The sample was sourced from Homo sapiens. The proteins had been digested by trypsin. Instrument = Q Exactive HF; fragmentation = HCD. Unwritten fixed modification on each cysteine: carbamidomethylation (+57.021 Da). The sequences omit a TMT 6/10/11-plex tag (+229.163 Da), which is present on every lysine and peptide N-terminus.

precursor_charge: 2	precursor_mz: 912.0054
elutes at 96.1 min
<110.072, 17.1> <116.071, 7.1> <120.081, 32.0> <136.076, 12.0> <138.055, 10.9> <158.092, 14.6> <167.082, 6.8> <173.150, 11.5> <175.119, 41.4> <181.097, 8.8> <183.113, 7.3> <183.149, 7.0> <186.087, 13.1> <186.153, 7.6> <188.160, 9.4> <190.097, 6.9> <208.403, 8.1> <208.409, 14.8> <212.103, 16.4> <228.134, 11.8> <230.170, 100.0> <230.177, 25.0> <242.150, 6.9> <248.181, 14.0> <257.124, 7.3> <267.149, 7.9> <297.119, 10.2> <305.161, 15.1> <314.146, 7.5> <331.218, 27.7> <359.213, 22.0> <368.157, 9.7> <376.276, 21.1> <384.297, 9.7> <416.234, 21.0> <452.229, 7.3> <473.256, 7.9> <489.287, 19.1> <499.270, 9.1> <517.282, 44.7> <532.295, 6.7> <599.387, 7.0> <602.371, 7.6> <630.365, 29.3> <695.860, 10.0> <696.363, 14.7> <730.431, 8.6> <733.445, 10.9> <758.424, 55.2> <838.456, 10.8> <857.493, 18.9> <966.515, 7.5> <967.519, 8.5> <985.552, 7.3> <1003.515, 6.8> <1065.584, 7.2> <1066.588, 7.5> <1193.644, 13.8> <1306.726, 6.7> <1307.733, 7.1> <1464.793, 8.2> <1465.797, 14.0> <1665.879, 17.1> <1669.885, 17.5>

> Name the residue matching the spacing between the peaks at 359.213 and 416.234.
The match is glycine (G): gap 57.021, residue mass 57.021.

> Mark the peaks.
{"120.081": "imm. F", "158.092": "y1-17", "175.119": "y1", "186.087": "int(QG)", "228.134": "int(QV)", "230.170": "whole tag", "242.150": "int(IQ)", "257.124": "int(GQA)", "305.161": "y2-17", "314.146": "int(QGQ)", "331.218": "a1", "359.213": "b1", "416.234": "b2", "452.229": "y3-17", "489.287": "a3", "499.270": "b3-18", "517.282": "b3", "602.371": "a4", "630.365": "b4", "730.431": "a5", "758.424": "b5", "838.456": "y7", "857.493": "b6", "966.515": "y8", "967.519": "y8 iso1", "985.552": "b7", "1065.584": "y9", "1066.588": "y9 iso1", "1193.644": "y10", "1306.726": "y11", "1307.733": "y11 iso1", "1464.793": "y13", "1465.797": "y13 iso1"}

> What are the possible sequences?
EGTIQVQGQALFFR
Probability: 99%

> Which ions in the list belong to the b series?
b1, b2, b3, b4, b5, b6 and b7.

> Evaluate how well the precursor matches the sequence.
Theory gives m/z 912.0043; the error is then +1.2 ppm.

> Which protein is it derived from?
Putative protein-lysine deacylase ABHD14B (ABHD14B, Q96IU4), residues 9 to 22.